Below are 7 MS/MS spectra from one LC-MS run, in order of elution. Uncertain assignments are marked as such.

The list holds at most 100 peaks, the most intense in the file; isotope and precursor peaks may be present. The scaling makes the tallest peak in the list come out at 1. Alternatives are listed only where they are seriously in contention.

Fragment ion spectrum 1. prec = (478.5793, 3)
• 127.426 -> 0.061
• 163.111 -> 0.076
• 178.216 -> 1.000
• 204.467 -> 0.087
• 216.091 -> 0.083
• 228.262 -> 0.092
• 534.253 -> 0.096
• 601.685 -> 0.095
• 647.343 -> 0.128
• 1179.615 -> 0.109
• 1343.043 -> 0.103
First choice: DK(gg)EATKLTEER (30%); else DKEATK(gg)LTEER (30%); else another sequence or form (40%)
Fragment ions (top candidate):
534.253 y4
647.343 y5

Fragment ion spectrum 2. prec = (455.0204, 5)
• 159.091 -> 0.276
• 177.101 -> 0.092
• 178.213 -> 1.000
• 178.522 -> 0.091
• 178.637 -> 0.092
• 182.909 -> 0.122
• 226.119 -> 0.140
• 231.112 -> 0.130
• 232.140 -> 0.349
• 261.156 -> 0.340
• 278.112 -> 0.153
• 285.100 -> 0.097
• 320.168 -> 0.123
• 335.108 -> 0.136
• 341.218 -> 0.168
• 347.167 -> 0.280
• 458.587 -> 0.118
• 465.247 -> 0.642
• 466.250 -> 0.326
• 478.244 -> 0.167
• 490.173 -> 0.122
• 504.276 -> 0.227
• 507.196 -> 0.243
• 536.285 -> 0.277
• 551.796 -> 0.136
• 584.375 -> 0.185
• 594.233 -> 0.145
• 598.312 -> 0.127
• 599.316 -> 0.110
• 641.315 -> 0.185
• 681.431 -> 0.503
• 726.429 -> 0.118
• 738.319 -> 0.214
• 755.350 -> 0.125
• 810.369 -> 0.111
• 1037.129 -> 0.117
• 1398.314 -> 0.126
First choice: EFLAHSAK(gg)VHSVAWSC(cam)DGR (60%); else another sequence or form (40%)
Fragment ions:
232.140 y2
347.167 y3
507.196 y4
594.233 y5
490.173 y4-NH3
159.091 imm. W

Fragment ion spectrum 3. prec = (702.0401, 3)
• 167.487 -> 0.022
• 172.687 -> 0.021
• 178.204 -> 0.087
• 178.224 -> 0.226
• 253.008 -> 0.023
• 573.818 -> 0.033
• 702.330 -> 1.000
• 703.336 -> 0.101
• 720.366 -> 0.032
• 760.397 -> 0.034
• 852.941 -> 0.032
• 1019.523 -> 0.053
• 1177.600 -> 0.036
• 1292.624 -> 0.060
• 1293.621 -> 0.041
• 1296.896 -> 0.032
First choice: ATVQSVLLDSAGK(gg)AC(cam)GVSVK (90%)
Mods: a diglycine remnant of ubiquitin on K13 and carbamidomethylation on C15; Organism: Homo sapiens
Fragment ions:
720.366 y7
1019.523 y9
1177.600 y11
1292.624 y12
852.941 y16++
1293.621 y12 isotope

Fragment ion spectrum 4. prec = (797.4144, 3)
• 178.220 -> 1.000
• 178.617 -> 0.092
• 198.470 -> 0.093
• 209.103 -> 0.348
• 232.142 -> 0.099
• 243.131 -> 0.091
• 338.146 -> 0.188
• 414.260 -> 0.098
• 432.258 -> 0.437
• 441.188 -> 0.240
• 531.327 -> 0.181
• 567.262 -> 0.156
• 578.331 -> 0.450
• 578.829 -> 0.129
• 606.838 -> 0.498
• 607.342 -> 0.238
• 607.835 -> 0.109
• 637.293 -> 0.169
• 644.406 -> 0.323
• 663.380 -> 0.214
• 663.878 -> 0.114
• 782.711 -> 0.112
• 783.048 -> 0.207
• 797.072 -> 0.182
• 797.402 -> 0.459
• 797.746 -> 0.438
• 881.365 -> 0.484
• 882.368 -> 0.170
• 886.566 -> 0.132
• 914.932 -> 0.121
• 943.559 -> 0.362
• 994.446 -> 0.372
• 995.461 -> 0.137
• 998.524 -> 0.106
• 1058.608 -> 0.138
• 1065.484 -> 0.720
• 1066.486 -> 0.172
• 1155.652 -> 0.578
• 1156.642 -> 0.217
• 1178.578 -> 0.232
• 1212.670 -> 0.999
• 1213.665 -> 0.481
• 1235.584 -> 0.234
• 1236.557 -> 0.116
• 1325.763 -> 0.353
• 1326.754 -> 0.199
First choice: AHEGEIEDLALGPDGK(gg)LVTVGR (99%)
Mods: a diglycine remnant of ubiquitin on K16; Organism: Homo sapiens
Fragment ions:
232.142 y2
432.258 y4
531.327 y5
644.406 y6
943.559 y8
1058.608 y9
1155.652 y10
578.331 y10++
1212.670 y11
606.838 y11++
1325.763 y12
663.380 y12++
998.524 y18++
209.103 b2
338.146 b3
637.293 b6
881.365 b8
441.188 b8++
994.446 b9
1065.484 b10
1178.578 b11
1235.584 b12
578.829 y10++ isotope
607.342 y11++ isotope
663.878 y12++ isotope
882.368 b8 isotope
1066.486 b10 isotope
1213.665 y11 isotope

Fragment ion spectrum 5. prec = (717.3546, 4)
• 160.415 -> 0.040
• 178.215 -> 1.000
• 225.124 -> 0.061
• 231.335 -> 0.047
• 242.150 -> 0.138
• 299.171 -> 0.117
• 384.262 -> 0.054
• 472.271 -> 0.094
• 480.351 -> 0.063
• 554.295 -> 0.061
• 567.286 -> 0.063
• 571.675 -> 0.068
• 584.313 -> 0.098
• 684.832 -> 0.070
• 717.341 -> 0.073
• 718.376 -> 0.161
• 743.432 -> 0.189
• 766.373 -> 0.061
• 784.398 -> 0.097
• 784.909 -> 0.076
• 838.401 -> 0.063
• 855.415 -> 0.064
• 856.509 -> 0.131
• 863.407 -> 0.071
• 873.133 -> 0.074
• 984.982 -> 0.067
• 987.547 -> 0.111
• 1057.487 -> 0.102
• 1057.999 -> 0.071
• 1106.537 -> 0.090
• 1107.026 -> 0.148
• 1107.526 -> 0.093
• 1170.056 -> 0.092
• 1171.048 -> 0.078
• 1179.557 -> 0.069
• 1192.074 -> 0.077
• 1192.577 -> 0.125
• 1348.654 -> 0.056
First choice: IGNSGVEEIK(gg)GHPFFEGVDWEHIR (90%)
Mods: a diglycine remnant of ubiquitin on K10; Organism: Homo sapiens
Fragment ions:
554.295 y4
855.415 y6
766.373 y12++
863.407 y14++
1170.056 y18++
1348.654 y22++

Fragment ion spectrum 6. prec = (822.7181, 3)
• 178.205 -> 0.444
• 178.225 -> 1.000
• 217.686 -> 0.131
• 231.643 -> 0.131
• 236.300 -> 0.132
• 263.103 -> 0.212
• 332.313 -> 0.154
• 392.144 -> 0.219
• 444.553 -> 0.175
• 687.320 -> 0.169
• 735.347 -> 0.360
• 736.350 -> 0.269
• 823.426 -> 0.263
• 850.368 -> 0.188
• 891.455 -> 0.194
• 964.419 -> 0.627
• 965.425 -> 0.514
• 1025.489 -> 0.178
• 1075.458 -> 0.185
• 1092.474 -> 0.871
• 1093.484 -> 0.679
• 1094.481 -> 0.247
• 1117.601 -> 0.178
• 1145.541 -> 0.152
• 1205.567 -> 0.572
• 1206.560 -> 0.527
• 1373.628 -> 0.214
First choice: FDELK(gg)MTNPAIQNDFSYYR (90%)
Mods: a diglycine remnant of ubiquitin on K5; Organism: Homo sapiens
Fragment ions:
735.347 y5
850.368 y6
964.419 y7
1092.474 y8
1205.567 y9
1373.628 y11
687.320 y11++
263.103 b2
392.144 b3
1075.458 y8-NH3
736.350 y5 isotope
965.425 y7 isotope
1093.484 y8 isotope
1094.481 y8 2nd isotope
1206.560 y9 isotope

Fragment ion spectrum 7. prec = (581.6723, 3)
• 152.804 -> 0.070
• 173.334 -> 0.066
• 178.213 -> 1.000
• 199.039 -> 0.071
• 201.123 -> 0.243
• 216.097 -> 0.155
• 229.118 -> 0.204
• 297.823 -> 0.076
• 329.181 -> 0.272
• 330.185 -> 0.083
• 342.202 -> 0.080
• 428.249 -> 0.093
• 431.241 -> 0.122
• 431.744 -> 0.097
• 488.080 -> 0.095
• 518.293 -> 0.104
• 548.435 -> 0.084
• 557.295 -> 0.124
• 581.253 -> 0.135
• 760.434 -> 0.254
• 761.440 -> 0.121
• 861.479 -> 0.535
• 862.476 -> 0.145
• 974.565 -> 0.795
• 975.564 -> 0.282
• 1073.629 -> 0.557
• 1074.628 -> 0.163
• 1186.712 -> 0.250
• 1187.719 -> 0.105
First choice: IDISQLVITK(gg)ELTR (99%)
Mods: a diglycine remnant of ubiquitin on K10; Organism: Homo sapiens
Fragment ions:
518.293 y4
760.434 y5
861.479 y6
431.241 y6++
974.565 y7
1073.629 y8
1186.712 y9
229.118 b2
342.202 b3
557.295 b5
201.123 a2
216.097 internal SQ
329.181 internal ISQ
428.249 internal SQLV
330.185 internal ISQ isotope
431.744 y6++ isotope
761.440 y5 isotope
862.476 y6 isotope
975.564 y7 isotope
1074.628 y8 isotope
1187.719 y9 isotope

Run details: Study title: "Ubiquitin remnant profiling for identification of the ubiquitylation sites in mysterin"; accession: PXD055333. Organism: Homo sapiens. Experimental condition: strain: HEK293T; material: cells; genotype: mysterin ATPase mutant (K2426A/K2775A) overexpression; extract: K-ε-GG ubiquitin remnant peptide enrichment. The peptides come from proteins digested with trypsin. Acquired on Orbitrap Fusion Lumos with HCD.